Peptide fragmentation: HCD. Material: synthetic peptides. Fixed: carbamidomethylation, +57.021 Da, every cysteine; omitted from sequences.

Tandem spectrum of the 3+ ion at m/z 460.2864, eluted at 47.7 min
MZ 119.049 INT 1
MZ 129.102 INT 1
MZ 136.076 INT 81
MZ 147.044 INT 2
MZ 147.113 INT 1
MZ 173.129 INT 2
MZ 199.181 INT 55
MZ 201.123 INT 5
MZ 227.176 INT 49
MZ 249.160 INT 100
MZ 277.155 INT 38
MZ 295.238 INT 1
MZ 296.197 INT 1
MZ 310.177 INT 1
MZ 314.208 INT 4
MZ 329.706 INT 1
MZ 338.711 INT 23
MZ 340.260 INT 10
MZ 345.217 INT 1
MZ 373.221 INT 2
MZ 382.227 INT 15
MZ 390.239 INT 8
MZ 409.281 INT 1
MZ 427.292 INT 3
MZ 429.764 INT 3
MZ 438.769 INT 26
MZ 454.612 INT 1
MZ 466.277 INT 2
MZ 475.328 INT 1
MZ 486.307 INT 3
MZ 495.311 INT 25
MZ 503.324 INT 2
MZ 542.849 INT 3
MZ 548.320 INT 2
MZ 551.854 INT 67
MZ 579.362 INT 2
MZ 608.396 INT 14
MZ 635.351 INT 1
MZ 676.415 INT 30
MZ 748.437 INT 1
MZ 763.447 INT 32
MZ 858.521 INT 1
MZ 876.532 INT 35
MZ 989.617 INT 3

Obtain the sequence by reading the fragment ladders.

The precursor ion at m/z 460.2864 carries charge 3+, so its neutral mass is 1377.837 Da.

y ladder, read from the C-terminal end, beginning with water plus a proton (19.018):
y1 147.113: +128.095 = K
y2 310.177: +163.064 = Y
y3 466.277: +156.100 = R
y4 579.362: +113.085 = L/I
y5 676.415: +97.053 = P
y6 763.447: +87.032 = S
y7 876.532: +113.085 = L/I
y8 989.617: +113.085 = L/I
Spacing between the final y ion and MH+: 389.23 = a gap of unknown composition

Start at 1.007 (a proton) and follow the b series from the N-terminus:
b2 277.155: +276.148 = maybe L/I + Y; order not shown
b3 390.239: +113.084 = L/I
b4 503.324: +113.085 = L/I

Partial sequence: [276.148]LLLSPLRYK. L = Leu or Ile.

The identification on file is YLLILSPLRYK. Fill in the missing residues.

- YL: calculated 276.147, observed 276.148
Total: 1377.838 Da calculated, 1377.837 Da from the precursor.

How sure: 0.99
Assignments: 129.10 y1-H2O | 136.08 imm(Y) | 147.11 y1 | 173.13 int LS-CO | 199.18 int LL-CO | 201.12 int LS | 227.18 int LL | 249.16 a2 | 277.16 b2 | 296.20 int ILS-H2O | 310.18 y2 | 314.21 int ILS | 338.71 y5^2 | 340.26 int LLI | 373.22 y6-H2O^2 | 382.23 y6^2 | 390.24 b3 | 427.29 int LILS | 429.76 y7-H2O^2 | 438.77 y7^2 | 454.61 p-NH3^3 | 466.28 y3 | 475.33 a4 | 486.31 y8-H2O^2 | 495.31 y8^2 | 503.32 b4 | 542.85 y9-H2O^2 | 551.85 y9^2 | 579.36 y4 | 608.40 y10^2 | 676.42 y5 | 763.45 y6 | 858.52 y7-H2O | 876.53 y7 | 989.62 y8